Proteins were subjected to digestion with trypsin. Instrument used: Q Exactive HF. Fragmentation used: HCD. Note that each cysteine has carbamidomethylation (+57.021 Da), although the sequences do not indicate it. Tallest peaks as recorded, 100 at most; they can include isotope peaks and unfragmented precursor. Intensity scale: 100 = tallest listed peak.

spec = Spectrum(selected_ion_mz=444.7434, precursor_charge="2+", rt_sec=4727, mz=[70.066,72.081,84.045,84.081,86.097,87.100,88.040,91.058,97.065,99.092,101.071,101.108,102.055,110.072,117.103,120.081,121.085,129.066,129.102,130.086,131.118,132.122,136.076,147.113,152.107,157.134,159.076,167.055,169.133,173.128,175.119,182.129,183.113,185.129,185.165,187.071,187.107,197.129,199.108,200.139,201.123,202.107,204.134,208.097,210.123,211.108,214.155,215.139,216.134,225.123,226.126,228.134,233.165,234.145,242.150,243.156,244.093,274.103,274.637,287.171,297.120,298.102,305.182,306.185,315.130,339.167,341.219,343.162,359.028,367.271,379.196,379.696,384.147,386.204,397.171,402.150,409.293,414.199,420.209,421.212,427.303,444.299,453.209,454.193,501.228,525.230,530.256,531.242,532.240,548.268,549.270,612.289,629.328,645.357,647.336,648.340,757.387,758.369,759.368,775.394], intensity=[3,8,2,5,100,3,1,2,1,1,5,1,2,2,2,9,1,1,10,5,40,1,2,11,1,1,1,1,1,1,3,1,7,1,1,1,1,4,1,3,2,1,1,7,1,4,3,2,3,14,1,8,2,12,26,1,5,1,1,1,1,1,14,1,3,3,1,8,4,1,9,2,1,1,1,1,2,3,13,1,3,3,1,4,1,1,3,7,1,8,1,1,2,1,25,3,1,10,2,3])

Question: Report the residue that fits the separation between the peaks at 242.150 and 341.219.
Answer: A residue mass of 99.068, that of valine (V), matches the observed gap of 99.069.

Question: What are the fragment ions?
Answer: 147.113 (y(1)); 234.145 (y(2)); 305.182 (y(3)); 420.209 (y(4)); 548.268 (y(5)); 274.637 (y(5)++); 647.336 (y(6)); 775.394 (y(7)); 242.150 (b(2)); 341.219 (b(3)); 129.102 (y(1)-H2O); 130.086 (y(1)-NH3); 216.134 (y(2)-H2O); 287.171 (y(3)-H2O); 530.256 (y(5)-H2O); 531.242 (y(5)-NH3); 629.328 (y(6)-H2O); 757.387 (y(7)-H2O); 758.369 (y(7)-NH3); 379.196 (y(7)-H2O++); 225.123 (b(2)-NH3); 214.155 (a(2)); 159.076 (AS internal); 187.071 (DA internal); 200.139 (QV-CO internal); 228.134 (QV internal); 244.093 (QD internal); 274.103 (DAS internal); 315.130 (QDA internal); 343.162 (VQD internal); 414.199 (VQDA internal); 72.081 (Imm-V); 84.045 (Imm-Q-NH3); 84.081 (Imm-K-NH3); 86.097 (Imm-L/I); 88.040 (Imm-D); 101.071 (Imm-Q); 101.108 (Imm-K); 87.100 (Imm-L/I iso1); 226.126 (b(2)-NH3 iso1); 243.156 (b(2) iso1); 306.185 (y(3) iso1); 379.696 (y(7)-H2O++ iso1); 421.212 (y(4) iso1); 532.240 (y(5)-NH3 iso1); 549.270 (y(5) iso1); 648.340 (y(6) iso1); 759.368 (y(7)-NH3 iso1)

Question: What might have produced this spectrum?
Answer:
#1 LQVQDASK: high

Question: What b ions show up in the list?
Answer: b2 and b3.

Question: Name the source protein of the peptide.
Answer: ADP/ATP translocase (Q17407, Caenorhabditis elegans), residues 40 to 47 (shared; other genes: 1).

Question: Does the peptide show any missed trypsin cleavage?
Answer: No, none.

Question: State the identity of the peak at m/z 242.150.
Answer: m/z 242.150 = b(2); the first 2 residues (LQ), charge 1+.